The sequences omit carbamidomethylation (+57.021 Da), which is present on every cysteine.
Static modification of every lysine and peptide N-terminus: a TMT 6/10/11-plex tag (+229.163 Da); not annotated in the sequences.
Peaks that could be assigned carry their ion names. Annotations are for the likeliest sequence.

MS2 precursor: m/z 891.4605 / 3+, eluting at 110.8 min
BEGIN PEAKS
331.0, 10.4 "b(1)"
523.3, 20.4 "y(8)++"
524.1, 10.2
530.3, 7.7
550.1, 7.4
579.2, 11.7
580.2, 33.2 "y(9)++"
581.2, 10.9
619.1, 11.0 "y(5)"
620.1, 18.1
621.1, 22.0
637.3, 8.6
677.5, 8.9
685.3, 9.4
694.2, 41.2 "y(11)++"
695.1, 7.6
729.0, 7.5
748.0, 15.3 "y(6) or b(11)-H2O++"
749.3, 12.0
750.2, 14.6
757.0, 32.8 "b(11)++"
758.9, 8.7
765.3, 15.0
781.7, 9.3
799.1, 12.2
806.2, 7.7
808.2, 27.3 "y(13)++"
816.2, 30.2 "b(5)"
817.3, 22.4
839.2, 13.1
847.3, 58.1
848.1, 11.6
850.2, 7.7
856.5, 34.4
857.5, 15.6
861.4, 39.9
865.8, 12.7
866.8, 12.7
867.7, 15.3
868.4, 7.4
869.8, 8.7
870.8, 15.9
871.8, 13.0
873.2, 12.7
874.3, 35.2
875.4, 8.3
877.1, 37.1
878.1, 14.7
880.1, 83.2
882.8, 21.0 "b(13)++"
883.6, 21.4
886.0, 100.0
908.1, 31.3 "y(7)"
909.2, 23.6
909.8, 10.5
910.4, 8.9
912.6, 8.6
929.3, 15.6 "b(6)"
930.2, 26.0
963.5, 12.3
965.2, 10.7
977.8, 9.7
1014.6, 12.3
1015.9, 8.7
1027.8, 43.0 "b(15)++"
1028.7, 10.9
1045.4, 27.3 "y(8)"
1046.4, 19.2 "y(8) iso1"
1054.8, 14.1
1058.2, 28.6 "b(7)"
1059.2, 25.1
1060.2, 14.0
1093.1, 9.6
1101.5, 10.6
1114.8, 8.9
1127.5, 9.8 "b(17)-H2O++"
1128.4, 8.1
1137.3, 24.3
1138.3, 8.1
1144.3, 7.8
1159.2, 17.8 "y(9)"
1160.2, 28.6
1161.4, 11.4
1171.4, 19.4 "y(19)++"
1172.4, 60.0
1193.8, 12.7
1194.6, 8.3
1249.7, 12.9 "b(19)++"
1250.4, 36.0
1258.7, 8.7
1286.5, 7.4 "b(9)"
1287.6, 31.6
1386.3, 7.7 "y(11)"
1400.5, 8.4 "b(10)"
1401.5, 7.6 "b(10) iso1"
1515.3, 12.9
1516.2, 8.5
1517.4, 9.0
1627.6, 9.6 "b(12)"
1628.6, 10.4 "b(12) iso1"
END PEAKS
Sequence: TPW[Dioxidation]GIIEVENLNHCEFALLR
Reliability: fairly confident, 85%
Lower-ranked matches: other (doubtful, 15%)
PTMs: dioxidation on W3
Elemental formula: C117[13C]4H187N30[15N]O35S
Precursor mass error: -1.3 ppm
Explained intensity: 28%
Cleavages seen: 11 of 19
Taxon: Mus musculus
Measured neutral mass: 2671.360 Da
Order taken from the database: P2-I5, V8-E9, C14-E15, F16-L19

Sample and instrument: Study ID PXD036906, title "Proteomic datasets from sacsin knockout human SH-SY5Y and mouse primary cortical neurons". The sample material stems from Mus musculus. The proteins underwent trypsin digestion. The technique used to fragment the peptides was CID. Fragments were measured at unit resolution, so match them within 0.5 m/z.